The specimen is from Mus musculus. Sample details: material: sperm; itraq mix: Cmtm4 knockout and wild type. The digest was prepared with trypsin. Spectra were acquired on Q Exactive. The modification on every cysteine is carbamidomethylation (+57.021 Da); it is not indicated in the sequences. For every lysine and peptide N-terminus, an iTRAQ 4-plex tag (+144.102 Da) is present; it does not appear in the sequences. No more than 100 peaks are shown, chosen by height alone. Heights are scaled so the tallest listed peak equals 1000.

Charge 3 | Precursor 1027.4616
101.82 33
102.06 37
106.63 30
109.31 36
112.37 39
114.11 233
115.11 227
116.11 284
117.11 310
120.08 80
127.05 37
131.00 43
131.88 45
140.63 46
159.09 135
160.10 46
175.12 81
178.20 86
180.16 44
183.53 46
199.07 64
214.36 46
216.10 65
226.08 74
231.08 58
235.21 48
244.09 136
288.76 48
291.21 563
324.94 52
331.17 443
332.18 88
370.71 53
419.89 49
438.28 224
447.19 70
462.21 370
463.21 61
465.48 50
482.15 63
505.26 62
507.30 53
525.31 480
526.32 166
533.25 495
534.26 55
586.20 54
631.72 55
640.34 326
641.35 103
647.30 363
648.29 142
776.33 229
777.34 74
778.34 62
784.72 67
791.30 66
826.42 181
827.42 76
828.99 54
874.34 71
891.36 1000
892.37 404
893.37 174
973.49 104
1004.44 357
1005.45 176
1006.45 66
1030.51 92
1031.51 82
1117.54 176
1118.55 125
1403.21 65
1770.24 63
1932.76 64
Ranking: {"ADMANEDLLSDGTNENESGFWDSFK": "almost certain, 99%"}
Molecular formula: C126[13C]6H194N32[15N]2O49S
Mass error: +1.1 ppm
Share of listed intensity explained: 82%
Cleavages seen: 15 of 24
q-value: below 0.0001
Protein: UDP-glucose:glycoprotein glucosyltransferase 1 (Uggt1, Q6P5E4)
Protein's organism: Mus musculus
Stretches of unproven order: A1-D2, S10-S18
Matched peaks:
| m/z | ion |
|---|---|
| 891.36 | b7 |
| 291.21 | y1 |
| 533.25 | b4 |
| 525.31 | y3 |
| 331.17 | b2 |
| 892.37 | b7 iso1 |
| 462.21 | b3 |
| 647.30 | b5 |
| 1004.44 | b8 |
| 640.34 | y4 |
| 117.11 | reporter ion |
| 116.11 | reporter ion |
| 114.11 | reporter ion |
| 776.33 | b6 |
| 115.11 | reporter ion |
| 438.28 | y2 |
| 826.42 | y5 |
| 1117.54 | b9 |
| 1005.45 | b8 iso1 |
| 893.37 | b7 iso2 |
| 526.32 | y3 iso1 |
| 244.09 | int. NE |
| 159.09 | Imm-W |
| 1118.55 | b9 iso1 |
| 973.49 | y6 |
| 641.35 | y4 iso1 |
| 1030.51 | y7 |
| 332.18 | b2 iso1 |
| 1031.51 | y7 iso1 |
| 120.08 | Imm-F |
| 827.42 | y5 iso1 |
| 226.08 | int. NE-H2O |
| 777.34 | b6 iso1 |
| 874.34 | b7-NH3 |
| 216.10 | int. TN |
| 505.26 | a4 |
| 463.21 | b3 iso1 |
| 534.26 | b4 iso1 |
| 507.30 | y3-H2O |
| 102.06 | Imm-E |